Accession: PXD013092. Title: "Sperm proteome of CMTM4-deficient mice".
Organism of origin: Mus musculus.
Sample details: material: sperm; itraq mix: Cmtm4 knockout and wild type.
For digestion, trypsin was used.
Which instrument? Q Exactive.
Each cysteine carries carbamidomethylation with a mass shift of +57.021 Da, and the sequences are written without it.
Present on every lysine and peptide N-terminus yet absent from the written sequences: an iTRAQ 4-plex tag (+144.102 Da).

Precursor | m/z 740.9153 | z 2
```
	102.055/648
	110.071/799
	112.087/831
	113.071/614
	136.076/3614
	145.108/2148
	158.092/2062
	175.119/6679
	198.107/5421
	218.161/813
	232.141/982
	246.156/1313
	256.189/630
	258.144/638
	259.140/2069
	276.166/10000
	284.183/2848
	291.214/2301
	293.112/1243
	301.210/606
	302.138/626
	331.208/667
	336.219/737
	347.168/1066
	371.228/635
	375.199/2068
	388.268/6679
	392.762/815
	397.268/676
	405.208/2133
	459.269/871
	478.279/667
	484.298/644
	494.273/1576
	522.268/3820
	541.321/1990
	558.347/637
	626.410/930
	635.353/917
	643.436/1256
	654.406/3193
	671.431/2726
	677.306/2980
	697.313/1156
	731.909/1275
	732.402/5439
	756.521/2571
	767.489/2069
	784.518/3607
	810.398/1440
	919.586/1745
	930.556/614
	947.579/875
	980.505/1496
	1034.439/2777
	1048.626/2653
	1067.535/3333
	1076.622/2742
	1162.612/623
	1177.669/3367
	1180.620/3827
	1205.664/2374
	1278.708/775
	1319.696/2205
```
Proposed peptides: {"RISGLIYEETR": "99%"}
PTMs: only the fixed ones; Formula: C62[13C]3H109N18[15N]O20; Precursor mass error: -0.5 ppm; Bond coverage: 10 of 10; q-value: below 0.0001; Neutral mass: 1479.816 Da; Residues the ladder does not order: none
Fragment ions: 102.055 = imm E; 112.087 = imm R-NH3; 136.076 = imm Y; 145.108 = tag ion; 158.092 = y1-NH3; 175.119 = y1; 258.144 = internal ISG; 259.140 = y2-NH3; 276.166 = y2; 293.112 = internal YE; 301.210 = b1; 336.219 = b5²⁺; 371.228 = internal ISGL; 392.762 = b6²⁺; 397.268 = b2-NH3; 405.208 = y3; 484.298 = b3-NH3; 541.321 = b4-NH3; 558.347 = b4; 643.436 = a5; 654.406 = b5-NH3; 671.431 = b5; 697.313 = y5; 731.909 = precursor-H2O²⁺; 732.402 = precursor-NH3²⁺; 756.521 = a6; 767.489 = b6-NH3; 784.518 = b6; 810.398 = y6; 919.586 = a7; 930.556 = b7-NH3; 947.579 = b7; 980.505 = y8; 1048.626 = a8; 1067.535 = y9; 1076.622 = b8; 1162.612 = y10-H2O; 1177.669 = a9; 1180.620 = y10; 1205.664 = b9